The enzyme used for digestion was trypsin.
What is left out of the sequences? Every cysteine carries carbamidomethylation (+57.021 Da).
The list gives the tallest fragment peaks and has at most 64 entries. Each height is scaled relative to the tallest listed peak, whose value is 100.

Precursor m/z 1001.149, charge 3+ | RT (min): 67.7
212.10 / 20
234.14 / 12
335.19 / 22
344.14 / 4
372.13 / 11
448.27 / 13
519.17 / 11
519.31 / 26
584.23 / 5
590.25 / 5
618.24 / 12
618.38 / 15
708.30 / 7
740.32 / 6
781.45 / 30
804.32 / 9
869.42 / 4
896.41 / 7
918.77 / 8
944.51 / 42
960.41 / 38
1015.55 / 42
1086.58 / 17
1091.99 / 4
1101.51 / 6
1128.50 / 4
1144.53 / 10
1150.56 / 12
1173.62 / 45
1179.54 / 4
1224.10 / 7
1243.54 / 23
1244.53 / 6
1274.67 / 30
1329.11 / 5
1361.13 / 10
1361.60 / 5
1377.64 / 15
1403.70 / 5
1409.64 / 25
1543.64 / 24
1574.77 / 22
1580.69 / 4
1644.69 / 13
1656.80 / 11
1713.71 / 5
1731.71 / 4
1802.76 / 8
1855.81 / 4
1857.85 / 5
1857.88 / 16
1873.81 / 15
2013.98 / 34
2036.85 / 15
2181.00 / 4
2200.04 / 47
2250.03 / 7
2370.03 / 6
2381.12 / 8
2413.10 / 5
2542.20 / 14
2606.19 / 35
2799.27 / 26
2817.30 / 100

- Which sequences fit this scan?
  ALPNCM(+15.99)VWRPADGNETSAAYYVALTSK
Match probability: 0.99

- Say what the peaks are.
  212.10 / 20 ?
234.14 / 12 y2
335.19 / 22 y3
344.14 / 4 ?
372.13 / 11 PNC internal
448.27 / 13 y4
519.17 / 11 PNCM(+15.99) internal
519.31 / 26 y5
584.23 / 5 PADGNE internal
590.25 / 5 ?
618.24 / 12 PNCM(+15.99)V internal
618.38 / 15 y6
708.30 / 7 ?
740.32 / 6 ?
781.45 / 30 y7
804.32 / 9 PNCM(+15.99)VW internal
869.42 / 4 ?
896.41 / 7 ?
918.77 / 8 ?
944.51 / 42 y8
960.41 / 38 ?
1015.55 / 42 y9
1086.58 / 17 y10
1091.99 / 4 ?
1101.51 / 6 ?
1128.50 / 4 ?
1144.53 / 10 b9
1150.56 / 12 ?
1173.62 / 45 y11
1179.54 / 4 ?
1224.10 / 7 ?
1243.54 / 23 ?
1244.53 / 6 ?
1274.67 / 30 y12
1329.11 / 5 ?
1361.13 / 10 ?
1361.60 / 5 ?
1377.64 / 15 ?
1403.70 / 5 y13
1409.64 / 25 b12-H2O
1543.64 / 24 ?
1574.77 / 22 y15
1580.69 / 4 b14-H2O
1644.69 / 13 ?
1656.80 / 11 ?
1713.71 / 5 ?
1731.71 / 4 ?
1802.76 / 8 ?
1855.81 / 4 ?
1857.85 / 5 ?
1857.88 / 16 y18
1873.81 / 15 ?
2013.98 / 34 y19
2036.85 / 15 ?
2181.00 / 4 ?
2200.04 / 47 y20
2250.03 / 7 ?
2370.03 / 6 ?
2381.12 / 8 ?
2413.10 / 5 ?
2542.20 / 14 y23-CH4SO
2606.19 / 35 y23
2799.27 / 26 y25-H2O
2817.30 / 100 y25

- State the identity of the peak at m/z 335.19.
  What appears at m/z 335.19 is y3, namely the last 3 residues (TSK), charge 1+.

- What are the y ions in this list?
  y2, y3, y4, y5, y6, y7, y8, y9, y10, y11, y12, y13, y15, y18, y19, y20, y23 and y25.

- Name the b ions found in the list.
  b9.

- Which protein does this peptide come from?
  Transketolase (SMACR_04018, A0A8S8ZPE7), residues 492 to 518.